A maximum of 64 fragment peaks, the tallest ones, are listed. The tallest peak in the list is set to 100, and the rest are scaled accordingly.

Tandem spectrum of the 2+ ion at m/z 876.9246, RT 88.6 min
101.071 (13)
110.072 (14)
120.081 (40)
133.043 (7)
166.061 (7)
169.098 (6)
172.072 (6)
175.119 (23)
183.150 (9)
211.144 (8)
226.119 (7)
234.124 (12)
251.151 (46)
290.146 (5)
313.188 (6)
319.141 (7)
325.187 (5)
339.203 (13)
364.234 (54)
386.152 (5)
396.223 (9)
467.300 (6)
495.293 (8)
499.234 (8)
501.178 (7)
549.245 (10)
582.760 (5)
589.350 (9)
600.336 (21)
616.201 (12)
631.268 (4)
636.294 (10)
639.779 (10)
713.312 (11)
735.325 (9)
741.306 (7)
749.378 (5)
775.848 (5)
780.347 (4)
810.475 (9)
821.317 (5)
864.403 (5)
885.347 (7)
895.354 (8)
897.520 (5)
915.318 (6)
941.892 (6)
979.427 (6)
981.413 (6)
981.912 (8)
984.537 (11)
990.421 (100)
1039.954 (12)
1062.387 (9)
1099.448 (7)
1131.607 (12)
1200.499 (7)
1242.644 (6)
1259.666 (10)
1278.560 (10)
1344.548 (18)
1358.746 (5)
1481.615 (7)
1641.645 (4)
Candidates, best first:
  IHIPQC(cam)DDQGNFVPL [0.99]
Modified residues: carbamidomethylation on C6
Elemental formula: C77H117N21O24S
Monoisotopic mass: 1751.8301 Da
Bonds covered: 9 of 14
Observed mass: 1751.835 Da
Assignments: 251.151 (b2 +IH), 364.234 (b3 +I), 589.350 (b5 +PQ), 749.378 (b6 +C(cam)), 864.403 (b7 +D), 979.427 (b8 +D), 582.760 (b10++ +QG), 1278.560 (b11 +N), 639.779 (b11++), 713.312 (b12++ +F), 211.144 (y2-H2O), 631.268 (b11-NH3++), 319.141 (GNF internal), 339.203 (IPQ internal), 386.152 (PQC(cam) internal), 499.234 (IPQC(cam) internal), 501.178 (PQC(cam)D internal), 616.201 (PQC(cam)DD internal), 101.071 (Q immonium), 110.072 (H immonium), 120.081 (F immonium), 133.043 (C(cam) immonium)

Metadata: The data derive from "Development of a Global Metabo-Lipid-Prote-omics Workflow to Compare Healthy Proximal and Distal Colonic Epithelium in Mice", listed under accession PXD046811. This one is from Mus musculus. Sample details: genotype: wild type; health: healthy. Proteolytic enzyme: trypsin. Instrument: Q Exactive HF-X (fragmentation by HCD).